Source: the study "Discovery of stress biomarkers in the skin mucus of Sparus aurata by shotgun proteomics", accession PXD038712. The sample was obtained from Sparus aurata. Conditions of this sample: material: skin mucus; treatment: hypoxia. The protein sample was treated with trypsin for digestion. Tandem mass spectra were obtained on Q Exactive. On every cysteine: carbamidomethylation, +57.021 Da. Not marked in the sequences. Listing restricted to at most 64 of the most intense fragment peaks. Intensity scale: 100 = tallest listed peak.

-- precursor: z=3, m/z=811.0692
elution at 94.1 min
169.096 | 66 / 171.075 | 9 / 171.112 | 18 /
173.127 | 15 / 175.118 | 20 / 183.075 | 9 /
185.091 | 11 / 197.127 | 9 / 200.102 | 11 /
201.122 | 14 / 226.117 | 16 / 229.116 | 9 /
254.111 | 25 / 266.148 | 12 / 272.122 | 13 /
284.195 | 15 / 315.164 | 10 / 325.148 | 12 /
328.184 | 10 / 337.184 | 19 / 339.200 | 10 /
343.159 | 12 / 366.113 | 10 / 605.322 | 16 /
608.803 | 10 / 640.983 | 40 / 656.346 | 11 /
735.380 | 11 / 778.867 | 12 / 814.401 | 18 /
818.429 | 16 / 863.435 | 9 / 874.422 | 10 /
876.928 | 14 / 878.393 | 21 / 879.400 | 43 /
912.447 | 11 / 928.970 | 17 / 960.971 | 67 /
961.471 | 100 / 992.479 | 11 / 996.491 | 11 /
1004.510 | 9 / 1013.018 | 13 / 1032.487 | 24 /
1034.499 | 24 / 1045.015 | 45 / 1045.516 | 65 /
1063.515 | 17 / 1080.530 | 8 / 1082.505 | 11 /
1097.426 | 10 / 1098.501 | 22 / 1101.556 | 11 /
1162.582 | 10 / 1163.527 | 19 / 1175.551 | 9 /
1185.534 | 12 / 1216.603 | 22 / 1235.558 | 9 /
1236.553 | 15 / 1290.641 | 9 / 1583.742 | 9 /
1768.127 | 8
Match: SSPAPAPAGLYEQVAEQGEM(ox)VRK (very strong)
Modified residues: oxidation on M20
Intensity explained: 46%
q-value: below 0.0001
Measured neutral mass: 2430.186 Da
Fragment matches: y17^2 M+1 961.471, y17^2 960.971, y19^2 M+1 1045.516, y19^2 1045.015, b3-H2O 254.111, internal PAPA 337.184, y9 1063.515, y17-CH4SO^2 928.970, internal PAG 226.117, y15^2 876.928, y19-CH4SO^2 1013.018, b3 272.122, b4 343.159, b4-H2O 325.148, internal PAP 266.148, y8 992.479, y18^2 996.491, y16^2 912.447, y6 735.380, internal PAGL 339.200, a4 315.164, y10 1162.582, y11 1290.641, y7 863.435, y20^2 1080.530